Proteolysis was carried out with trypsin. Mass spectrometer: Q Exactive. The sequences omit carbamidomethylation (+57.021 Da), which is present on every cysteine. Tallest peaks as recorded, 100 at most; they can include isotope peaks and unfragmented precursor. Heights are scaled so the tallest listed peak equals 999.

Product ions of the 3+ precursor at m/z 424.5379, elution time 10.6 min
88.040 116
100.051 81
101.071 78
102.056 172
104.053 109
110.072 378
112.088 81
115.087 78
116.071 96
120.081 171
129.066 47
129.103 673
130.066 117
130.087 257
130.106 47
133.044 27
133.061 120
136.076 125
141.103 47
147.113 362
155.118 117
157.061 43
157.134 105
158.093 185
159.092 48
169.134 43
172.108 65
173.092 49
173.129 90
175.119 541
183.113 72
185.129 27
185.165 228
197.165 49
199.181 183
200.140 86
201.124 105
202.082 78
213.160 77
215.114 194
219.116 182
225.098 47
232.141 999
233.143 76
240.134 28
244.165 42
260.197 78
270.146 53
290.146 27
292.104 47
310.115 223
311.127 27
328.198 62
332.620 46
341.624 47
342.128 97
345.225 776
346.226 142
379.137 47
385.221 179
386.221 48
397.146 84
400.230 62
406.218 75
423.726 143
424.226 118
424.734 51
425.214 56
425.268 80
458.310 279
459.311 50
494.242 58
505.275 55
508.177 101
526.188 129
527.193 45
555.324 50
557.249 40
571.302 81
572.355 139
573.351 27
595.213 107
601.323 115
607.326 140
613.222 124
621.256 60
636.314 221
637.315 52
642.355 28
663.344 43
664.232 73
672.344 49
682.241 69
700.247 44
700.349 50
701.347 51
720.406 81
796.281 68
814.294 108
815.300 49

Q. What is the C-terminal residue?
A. R, arginine.

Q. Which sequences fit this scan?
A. DGHSESSNLIGR
Probability: 99%
Not ruled out: none

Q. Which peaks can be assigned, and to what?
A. 232.141 = y2 | 345.225 = y3 | 175.119 = y1 | 110.072 = imm(H) | 458.310 = y4 | 310.115 = b3 | 215.114 = y2-17 | 158.093 = y1-17 | 102.056 = imm(E) | 346.226 = y3+i | 572.355 = y5 | 526.188 = b5 | 613.222 = b6 | 88.040 = a1 | 814.294 = b8 | 595.213 = b6-18 | 508.177 = b5-18 | 397.146 = b4 | 112.088 = imm(R-17) | 202.082 = int(SN) | 233.143 = y2+i | 682.241 = b7-18 | 796.281 = b8-18 | 328.198 = y3-17 | 459.311 = y4+i | 555.324 = y5-17 | 815.300 = b8+i | 225.098 = int(HS) | 292.104 = b3-18 | 379.137 = b4-18 | 341.624 = b7-18^2 | 527.193 = b5+i | 700.247 = b7 | 642.355 = y6-17

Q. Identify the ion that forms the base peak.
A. The peak at m/z 232.141 is assigned to y2, which represents the last 2 residues (GR), charge 1+.

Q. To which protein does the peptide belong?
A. Bone morphogenetic protein 1 (Bmp1, P98063), residues 502 to 513.

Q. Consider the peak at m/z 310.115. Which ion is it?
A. The ion b3 accounts for m/z 310.115: the first 3 residues (DGH), charge 1+.